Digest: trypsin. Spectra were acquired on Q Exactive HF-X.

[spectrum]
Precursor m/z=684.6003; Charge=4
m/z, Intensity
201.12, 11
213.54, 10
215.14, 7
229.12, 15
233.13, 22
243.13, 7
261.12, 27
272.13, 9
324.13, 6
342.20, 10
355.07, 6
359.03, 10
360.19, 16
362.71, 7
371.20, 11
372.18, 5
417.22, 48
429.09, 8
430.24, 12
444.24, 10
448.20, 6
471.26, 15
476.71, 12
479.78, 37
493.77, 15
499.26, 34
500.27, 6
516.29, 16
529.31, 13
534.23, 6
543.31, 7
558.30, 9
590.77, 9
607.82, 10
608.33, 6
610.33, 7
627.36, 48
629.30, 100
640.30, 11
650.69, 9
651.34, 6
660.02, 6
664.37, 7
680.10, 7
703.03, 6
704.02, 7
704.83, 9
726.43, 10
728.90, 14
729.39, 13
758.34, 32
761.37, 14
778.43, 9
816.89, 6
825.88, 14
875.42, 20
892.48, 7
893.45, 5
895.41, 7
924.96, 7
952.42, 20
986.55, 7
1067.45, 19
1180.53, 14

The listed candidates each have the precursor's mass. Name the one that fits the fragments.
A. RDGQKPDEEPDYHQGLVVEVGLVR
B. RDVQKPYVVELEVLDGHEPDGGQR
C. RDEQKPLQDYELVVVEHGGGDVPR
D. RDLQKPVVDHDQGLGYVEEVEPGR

B = RDVQKPYVVELEVLDGHEPDGGQR.

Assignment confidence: confident, 99%
Peak annotations: 229.12 -> internal-VE; 272.13 -> b2; 324.13 -> internal-GHE; 342.20 -> internal-VEL; 360.19 -> internal-PYV; 362.71 -> b6++; 371.20 -> b3; 417.22 -> y4; 444.24 -> b7++; 448.20 -> y8++; 476.71 -> y9++; 493.77 -> b8++; 499.26 -> b4; 534.23 -> y10++; 543.31 -> b9++; 590.77 -> y11++; 607.82 -> b10++; 610.33 -> b5-NH3; 627.36 -> b5; 629.30 -> y6; 640.30 -> y12++; 660.02 -> b17+++; 664.37 -> b11++; 680.10 -> p-H2O++++; 703.03 -> b18+++; 704.83 -> y13++; 728.90 -> b12++; 758.34 -> y7; 761.37 -> y14++; 778.43 -> b13++; 816.89 -> y15-H2O++; 825.88 -> y15++; 875.42 -> y16++; 892.48 -> b15++; 895.41 -> y8; 924.96 -> y17++; 952.42 -> y9; 986.55 -> b8; 1067.45 -> y10; 1180.53 -> y11